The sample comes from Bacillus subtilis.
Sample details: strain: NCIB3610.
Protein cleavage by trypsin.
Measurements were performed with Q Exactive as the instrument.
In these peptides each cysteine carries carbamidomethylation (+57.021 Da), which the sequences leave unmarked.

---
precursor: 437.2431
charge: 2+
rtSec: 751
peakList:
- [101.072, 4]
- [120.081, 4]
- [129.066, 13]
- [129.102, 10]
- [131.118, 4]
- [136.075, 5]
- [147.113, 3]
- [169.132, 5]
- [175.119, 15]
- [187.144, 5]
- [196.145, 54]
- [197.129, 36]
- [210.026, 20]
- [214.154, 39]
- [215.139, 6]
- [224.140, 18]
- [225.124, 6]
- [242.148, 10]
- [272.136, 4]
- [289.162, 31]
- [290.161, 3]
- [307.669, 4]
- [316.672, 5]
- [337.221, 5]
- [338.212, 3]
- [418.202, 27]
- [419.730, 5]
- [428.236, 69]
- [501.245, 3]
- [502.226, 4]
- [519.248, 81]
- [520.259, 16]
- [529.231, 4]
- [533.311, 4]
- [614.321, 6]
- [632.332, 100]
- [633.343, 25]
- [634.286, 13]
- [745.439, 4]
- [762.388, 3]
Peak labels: 101.072 [a1]; 175.119 [y1]; 187.144 [int LT-CO]; 197.129 [int LT-H2O]; 214.154 [a2]; 215.139 [int LT]; 224.140 [b2-H2O]; 225.124 [b2-NH3]; 242.148 [b2]; 272.136 [y2-NH3]; 289.162 [y2]; 307.669 [y5-H2O++]; 316.672 [y5++]; 337.221 [b3-H2O]; 338.212 [b3-NH3]; 418.202 [y3]; 428.236 [precursor-H2O++]; 501.245 [y4-H2O]; 502.226 [y4-NH3]; 519.248 [y4]; 614.321 [y5-H2O]; 632.332 [y5]
First choice: QILTENR
Probability: 0.99
Modifications: none | Elemental formula: C36H64N12O13 | Precursor mass error: +0.1 ppm | Share of listed intensity explained: 71% | Bonds covered: 5 of 6 | From protein: ATP-dependent zinc metalloprotease FtsH (ftsH, P37476) | Protein positions: 570-576 | Protein's organism: Bacillus subtilis